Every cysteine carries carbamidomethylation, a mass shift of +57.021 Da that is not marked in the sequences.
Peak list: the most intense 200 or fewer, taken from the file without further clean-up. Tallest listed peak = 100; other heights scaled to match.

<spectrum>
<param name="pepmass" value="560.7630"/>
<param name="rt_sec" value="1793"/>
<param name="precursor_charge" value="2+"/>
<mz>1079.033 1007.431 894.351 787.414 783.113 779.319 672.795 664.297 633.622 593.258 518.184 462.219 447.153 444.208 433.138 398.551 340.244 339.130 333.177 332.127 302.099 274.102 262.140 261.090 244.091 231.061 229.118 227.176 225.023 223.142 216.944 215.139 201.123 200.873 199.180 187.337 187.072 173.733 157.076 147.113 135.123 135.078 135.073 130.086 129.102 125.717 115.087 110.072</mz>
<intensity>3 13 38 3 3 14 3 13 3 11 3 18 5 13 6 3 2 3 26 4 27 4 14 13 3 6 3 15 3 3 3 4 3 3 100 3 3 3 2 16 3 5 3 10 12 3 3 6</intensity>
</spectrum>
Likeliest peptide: LLDDAMEADK
Est. probability: 0.99
Share of listed intensity explained: 83%
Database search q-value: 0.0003
Protein match: Glyoxalase domain-containing protein 4 (Glod4, Q9CPV4)
Order taken from the database: none
Annotated peaks: y(1)-H2O at 129.102, y(1)-NH3 at 130.086, y(1) at 147.113, int. DA at 187.072, a(2) at 199.180, int. LD-CO at 201.123, b(2) at 227.176, int. LD at 229.118, int. DD at 231.061, int. ME at 261.090, y(2) at 262.140, int. DDA at 302.099, int. AME at 332.127, y(3) at 333.177, int. DDAM at 433.138, y(4)-H2O at 444.208, int. DAME at 447.153, y(4) at 462.219, y(5) at 593.258, y(6) at 664.297, y(7) at 779.319, y(8) at 894.351, y(9) at 1007.431

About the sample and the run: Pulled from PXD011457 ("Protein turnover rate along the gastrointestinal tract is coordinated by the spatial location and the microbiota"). Sample organism: Mus musculus. Experimental condition: treatment: germ-free. Digested with trypsin. Method used for fragmentation: HCD.